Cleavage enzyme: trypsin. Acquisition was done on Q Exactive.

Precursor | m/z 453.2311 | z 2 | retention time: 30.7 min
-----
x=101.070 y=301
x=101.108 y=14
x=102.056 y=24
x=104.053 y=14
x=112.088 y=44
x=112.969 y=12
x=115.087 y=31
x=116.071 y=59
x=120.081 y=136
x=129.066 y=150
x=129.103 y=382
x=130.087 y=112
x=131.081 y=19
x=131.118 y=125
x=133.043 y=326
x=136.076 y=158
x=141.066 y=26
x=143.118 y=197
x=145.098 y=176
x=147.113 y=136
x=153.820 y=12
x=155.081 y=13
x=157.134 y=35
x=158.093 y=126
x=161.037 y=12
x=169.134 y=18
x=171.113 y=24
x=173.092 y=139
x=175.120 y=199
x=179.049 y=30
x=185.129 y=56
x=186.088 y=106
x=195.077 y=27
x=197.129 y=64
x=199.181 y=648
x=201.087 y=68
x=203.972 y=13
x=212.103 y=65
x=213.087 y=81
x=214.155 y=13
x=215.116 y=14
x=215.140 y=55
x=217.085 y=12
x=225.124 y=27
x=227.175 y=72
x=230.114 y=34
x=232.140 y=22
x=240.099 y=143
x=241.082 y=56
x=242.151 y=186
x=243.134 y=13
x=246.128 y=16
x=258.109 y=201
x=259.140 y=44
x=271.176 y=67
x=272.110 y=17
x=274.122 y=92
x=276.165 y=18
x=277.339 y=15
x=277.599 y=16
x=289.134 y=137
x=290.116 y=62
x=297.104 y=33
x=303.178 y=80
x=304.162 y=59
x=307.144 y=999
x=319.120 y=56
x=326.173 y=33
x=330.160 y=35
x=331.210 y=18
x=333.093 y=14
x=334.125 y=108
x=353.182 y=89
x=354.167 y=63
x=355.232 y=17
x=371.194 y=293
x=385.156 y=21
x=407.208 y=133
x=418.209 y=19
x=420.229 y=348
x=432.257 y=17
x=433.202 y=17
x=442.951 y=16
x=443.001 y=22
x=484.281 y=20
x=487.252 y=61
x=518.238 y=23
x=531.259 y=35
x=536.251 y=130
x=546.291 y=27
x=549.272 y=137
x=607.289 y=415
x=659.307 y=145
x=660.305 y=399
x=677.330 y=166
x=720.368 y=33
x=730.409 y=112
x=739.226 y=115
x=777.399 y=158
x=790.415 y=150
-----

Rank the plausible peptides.
GAGLAEMTR
Assignment confidence: high

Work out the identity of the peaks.
  175.120 y1
  276.165 y2
  407.208 y3
  536.251 y4
  607.289 y5
  720.368 y6
  777.399 y7
  129.066 b2
  186.088 b3
  259.140 y2-NH3
  518.238 y4-H2O
  101.070 a2
  158.093 a3
  102.056 Imm-E
  104.053 Imm-M
  112.088 Imm-R-NH3
Further peaks fit a co-eluting peptide: ILQEIC(cam)K, 2+, precursor 452.25. Ions: y1 147.113, b2 227.175, y2 307.144, b3 355.232, y3 420.229, b4 484.281, y4 549.272, y5 677.330, y6 790.415